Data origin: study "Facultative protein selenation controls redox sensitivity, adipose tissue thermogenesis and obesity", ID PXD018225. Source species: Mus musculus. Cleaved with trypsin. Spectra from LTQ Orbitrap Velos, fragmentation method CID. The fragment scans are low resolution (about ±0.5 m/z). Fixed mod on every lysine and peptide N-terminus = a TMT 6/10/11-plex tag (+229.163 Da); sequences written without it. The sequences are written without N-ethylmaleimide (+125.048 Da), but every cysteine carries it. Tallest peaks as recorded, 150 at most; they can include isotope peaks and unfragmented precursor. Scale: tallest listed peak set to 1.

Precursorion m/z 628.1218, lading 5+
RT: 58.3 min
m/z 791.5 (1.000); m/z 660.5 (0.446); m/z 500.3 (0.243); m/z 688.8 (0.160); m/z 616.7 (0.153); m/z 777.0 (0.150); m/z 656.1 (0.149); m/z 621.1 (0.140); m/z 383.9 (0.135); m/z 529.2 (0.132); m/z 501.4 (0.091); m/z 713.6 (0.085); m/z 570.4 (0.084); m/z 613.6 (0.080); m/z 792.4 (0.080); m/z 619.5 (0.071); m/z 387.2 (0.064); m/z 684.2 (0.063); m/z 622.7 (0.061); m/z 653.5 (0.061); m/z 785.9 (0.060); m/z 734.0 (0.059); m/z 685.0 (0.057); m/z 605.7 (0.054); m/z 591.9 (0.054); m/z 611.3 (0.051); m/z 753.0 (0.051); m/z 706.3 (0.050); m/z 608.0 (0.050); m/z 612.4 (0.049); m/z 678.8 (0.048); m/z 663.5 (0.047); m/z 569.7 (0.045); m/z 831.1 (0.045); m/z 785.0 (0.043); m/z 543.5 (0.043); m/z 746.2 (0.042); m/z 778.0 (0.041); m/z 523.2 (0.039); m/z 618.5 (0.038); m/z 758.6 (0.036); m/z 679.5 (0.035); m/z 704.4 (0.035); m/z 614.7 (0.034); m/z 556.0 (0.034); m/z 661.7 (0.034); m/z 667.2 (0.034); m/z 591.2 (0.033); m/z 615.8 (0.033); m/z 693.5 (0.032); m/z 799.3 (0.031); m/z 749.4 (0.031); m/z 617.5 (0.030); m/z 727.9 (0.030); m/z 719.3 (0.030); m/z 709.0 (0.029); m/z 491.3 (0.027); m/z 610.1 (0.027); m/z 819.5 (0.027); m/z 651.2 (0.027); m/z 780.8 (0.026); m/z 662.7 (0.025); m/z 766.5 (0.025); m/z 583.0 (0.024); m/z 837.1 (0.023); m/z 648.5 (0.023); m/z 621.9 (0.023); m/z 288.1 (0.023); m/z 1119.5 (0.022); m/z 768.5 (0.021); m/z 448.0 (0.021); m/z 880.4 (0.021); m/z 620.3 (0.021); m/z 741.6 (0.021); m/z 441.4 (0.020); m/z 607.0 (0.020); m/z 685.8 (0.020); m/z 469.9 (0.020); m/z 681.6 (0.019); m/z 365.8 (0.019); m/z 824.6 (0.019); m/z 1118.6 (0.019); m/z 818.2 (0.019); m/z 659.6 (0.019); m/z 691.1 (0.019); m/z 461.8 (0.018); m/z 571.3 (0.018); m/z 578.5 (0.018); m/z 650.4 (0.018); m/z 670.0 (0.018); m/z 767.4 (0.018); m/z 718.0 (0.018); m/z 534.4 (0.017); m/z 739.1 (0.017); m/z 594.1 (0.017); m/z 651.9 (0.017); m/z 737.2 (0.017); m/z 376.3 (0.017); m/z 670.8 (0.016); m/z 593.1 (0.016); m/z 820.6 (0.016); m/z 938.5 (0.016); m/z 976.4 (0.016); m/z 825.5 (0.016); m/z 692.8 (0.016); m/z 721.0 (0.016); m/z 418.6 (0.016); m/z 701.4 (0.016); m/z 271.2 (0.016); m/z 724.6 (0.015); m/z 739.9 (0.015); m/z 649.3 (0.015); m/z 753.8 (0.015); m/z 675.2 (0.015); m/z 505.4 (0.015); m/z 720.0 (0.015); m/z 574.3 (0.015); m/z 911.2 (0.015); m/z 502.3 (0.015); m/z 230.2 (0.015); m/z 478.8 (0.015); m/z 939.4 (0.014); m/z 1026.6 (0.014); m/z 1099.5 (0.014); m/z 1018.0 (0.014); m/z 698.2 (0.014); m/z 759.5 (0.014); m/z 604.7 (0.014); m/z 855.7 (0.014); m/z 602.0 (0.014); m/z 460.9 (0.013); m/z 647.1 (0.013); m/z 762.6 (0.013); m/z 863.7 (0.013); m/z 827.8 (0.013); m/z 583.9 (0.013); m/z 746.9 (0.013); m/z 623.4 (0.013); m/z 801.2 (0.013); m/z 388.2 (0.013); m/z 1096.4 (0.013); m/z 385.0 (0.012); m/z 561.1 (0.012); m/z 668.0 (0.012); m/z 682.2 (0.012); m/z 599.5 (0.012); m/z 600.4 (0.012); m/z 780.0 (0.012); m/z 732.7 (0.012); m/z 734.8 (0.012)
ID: RFMGNSSEDALDRELTFGDHELVIR
Probability: 99%
Matched intensity: 30%
Backbone bonds with an ion: 6 of 24
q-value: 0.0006
From protein: Sodium/hydrogen exchanger 6 (Slc9a6, A1L3P4)
Location: 652-676
Observed mass: 3135.573 Da
Peak identities:
288.1,y2 +IR
387.2,y3 +V
500.3,y4 +L
766.5,y6 +HE
383.9,y6²⁺
529.2,y13³⁺
777.0,b12²⁺
613.6,b14³⁺ +RE
791.5,b19³⁺
388.2,y3+i
501.4,y4+i